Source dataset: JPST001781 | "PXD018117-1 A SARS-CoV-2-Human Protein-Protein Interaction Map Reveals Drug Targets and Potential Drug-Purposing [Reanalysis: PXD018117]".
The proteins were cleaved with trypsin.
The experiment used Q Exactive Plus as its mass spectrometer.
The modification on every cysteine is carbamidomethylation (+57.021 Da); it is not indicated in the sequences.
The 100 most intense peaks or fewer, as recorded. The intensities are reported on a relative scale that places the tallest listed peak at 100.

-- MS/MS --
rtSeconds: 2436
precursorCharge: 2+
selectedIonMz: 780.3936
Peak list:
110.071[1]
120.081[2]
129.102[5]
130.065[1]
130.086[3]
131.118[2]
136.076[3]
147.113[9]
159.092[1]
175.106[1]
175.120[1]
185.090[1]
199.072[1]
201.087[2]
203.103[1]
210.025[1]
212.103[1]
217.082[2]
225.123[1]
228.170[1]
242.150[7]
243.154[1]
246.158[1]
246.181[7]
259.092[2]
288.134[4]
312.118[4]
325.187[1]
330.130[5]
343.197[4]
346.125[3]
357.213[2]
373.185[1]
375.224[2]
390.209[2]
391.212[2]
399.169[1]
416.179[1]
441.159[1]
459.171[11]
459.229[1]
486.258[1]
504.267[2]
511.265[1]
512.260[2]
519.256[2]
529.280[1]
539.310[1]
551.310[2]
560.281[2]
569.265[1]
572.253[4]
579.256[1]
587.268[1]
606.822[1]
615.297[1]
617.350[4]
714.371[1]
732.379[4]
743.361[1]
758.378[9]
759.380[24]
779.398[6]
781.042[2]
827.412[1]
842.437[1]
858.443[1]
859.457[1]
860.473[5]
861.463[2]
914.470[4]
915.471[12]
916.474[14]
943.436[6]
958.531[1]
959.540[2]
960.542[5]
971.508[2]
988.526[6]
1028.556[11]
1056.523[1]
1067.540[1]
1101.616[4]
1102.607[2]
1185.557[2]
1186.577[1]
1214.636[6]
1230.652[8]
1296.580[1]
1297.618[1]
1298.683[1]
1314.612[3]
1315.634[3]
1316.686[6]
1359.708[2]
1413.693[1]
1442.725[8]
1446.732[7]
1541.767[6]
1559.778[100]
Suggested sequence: (ac)-ASEELQKDLEEVK
Confidence: secure, 99%
Not ruled out: n/a
PTMs: acetylation on the N-terminus; Precursor mass error: +0.0 ppm; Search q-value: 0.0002; Order not shown by the fragments: none
Peak identities: 147.113 = y1, 246.181 = y2, 375.224 = y3, 504.267 = y4, 617.350 = y5, 732.379 = y6, 860.473 = y7, 988.526 = y8, 1101.616 = y9, 551.310 = y9++, 1230.652 = y10, 1359.708 = y11, 1446.732 = y12, 201.087 = b2, 330.130 = b3, 459.171 = b4, 572.253 = b5, 943.436 = b8, 1056.523 = b9, 1185.557 = b10, 1314.612 = b11, 129.102 = y1-H2O, 130.086 = y1-NH3, 228.170 = y2-H2O, 357.213 = y3-H2O, 486.258 = y4-H2O, 714.371 = y6-H2O, 971.508 = y8-NH3, 606.822 = y10-H2O++, 312.118 = b3-H2O, 441.159 = b4-H2O, 1296.580 = b11-H2O, 1559.778 = precursor, 346.125 = int(SEE)